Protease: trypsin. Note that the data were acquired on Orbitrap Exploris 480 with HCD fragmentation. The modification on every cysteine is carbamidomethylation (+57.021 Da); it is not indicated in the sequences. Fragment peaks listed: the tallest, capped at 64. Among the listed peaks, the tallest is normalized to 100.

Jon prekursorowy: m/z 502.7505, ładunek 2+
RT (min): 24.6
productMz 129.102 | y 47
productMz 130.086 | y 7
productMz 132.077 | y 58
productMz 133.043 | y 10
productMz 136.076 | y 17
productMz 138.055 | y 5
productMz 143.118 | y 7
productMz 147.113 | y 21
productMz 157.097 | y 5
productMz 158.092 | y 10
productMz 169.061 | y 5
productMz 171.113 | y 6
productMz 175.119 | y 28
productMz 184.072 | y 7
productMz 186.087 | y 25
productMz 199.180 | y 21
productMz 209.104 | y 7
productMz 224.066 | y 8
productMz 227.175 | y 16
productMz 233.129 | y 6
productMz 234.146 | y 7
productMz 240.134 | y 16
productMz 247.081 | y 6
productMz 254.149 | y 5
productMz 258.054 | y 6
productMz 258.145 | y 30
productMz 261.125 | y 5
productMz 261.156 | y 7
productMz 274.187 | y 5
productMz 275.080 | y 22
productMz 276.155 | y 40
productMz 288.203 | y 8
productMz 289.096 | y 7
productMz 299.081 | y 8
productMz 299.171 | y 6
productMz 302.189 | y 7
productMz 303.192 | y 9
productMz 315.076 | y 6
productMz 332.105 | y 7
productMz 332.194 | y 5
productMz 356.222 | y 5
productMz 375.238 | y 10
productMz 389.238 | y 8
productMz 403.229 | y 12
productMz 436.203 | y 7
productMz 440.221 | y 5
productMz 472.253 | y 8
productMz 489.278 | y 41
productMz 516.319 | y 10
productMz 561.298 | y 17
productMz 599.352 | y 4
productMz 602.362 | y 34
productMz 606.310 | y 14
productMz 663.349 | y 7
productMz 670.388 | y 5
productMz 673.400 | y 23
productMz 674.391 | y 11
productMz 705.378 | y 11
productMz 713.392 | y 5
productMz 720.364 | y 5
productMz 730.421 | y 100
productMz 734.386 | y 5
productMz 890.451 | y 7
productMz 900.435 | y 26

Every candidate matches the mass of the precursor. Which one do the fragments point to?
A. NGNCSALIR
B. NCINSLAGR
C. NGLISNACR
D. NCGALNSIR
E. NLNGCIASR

The answer is D. The b and y ions that match come to 3 for A, 4 for B, 2 for C, 10 for D and 3 for E.

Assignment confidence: near certain, 99%
Annotated peaks: 133.043 (Imm-C(cam)) | 158.092 (y1-NH3) | 175.119 (y1) | 258.054 (b2-NH3) | 275.080 (b2) | 288.203 (y2) | 289.096 (CGA internal) | 299.171 (ALN internal) | 315.076 (b3-NH3) | 332.105 (b3) | 375.238 (y3) | 472.253 (y4-NH3) | 489.278 (y4) | 602.362 (y5) | 673.400 (y6) | 713.392 (y7-NH3) | 730.421 (y7) | 890.451 (y8)